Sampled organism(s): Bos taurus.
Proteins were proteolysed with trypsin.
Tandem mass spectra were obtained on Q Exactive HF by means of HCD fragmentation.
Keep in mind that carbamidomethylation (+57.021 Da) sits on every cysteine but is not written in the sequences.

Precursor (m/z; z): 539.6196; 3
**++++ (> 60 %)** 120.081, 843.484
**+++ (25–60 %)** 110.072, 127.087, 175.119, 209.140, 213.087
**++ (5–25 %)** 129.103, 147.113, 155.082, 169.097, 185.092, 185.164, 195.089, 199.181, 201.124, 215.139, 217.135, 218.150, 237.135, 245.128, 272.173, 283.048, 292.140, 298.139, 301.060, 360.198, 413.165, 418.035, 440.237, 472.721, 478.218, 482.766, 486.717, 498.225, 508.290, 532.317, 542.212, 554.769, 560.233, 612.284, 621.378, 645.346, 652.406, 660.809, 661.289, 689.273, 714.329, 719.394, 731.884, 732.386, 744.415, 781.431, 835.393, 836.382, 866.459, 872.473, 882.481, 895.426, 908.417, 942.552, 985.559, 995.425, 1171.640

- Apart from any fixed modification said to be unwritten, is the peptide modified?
  Nope.

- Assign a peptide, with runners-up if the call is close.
  GPPGHWIQVSHVFR
Probability correct: 0.99

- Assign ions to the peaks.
  110.07 -> imm(H), 120.08 -> imm(F), 127.09 -> a2, 155.08 -> b2, 175.12 -> y1, 292.14 -> internal PGH, 478.22 -> internal PGHW, 645.35 -> y5, 731.88 -> y12^2, 732.39 -> y12^2 M+1, 744.42 -> y6, 872.47 -> y7, 985.56 -> y8, 1171.64 -> y9

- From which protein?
  F-box only protein 50 (NCCRP1, G3N3T9), residues 207 to 220.

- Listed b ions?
  b2.

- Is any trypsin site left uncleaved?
  The peptide contains none.

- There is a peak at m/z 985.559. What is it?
  m/z 985.559 = y8; the last 8 residues (IQVSHVFR), charge 1+.